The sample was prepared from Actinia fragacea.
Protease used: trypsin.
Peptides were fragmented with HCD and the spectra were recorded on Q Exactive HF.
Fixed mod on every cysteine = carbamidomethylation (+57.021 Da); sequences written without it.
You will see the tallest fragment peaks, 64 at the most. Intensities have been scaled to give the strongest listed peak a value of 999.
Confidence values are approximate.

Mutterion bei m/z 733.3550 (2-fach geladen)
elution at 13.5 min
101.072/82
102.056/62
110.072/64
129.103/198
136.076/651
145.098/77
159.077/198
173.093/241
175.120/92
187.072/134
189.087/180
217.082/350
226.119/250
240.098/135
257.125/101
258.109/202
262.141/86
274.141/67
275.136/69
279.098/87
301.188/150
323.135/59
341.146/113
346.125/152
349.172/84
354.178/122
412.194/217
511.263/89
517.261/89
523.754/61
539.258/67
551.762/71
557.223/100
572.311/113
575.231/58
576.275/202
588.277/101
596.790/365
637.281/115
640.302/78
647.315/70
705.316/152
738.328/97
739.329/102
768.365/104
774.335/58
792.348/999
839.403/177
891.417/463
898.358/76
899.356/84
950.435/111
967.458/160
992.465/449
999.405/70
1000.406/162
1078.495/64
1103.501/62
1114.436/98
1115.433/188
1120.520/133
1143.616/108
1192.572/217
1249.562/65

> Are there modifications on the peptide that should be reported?
None.

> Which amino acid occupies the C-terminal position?
Glutamine (Q)

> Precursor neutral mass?
It comes to 1464.695 Da, via (m/z − 1.00728) × 2.

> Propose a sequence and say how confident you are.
{"TATPQQAQEVHQQ": "99%"}

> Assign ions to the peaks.
101.072,imm Q
102.056,imm E
110.072,imm H
145.098,a2+
173.093,b2+
257.125,y2-H2O+
258.109,y2-NH3+
274.141,b3+
275.136,y2+
354.178,internal PQQ
412.194,y3+
511.263,y4+
539.258,y9-H2O++
588.277,y10-NH3++
596.790,y10++
640.302,y5+
647.315,y11++
768.365,y6+
839.403,y7+
950.435,y8-NH3+
967.458,y8+
1078.495,y9-NH3+
1192.572,y10+

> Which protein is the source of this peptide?
Triosephosphate isomerase (LOC116304410, A0A6P8IS64, Actinia tenebrosa), residues 174 to 186.

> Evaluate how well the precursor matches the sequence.
The m/z should be 733.3551 in theory, so the error is -0.2 ppm.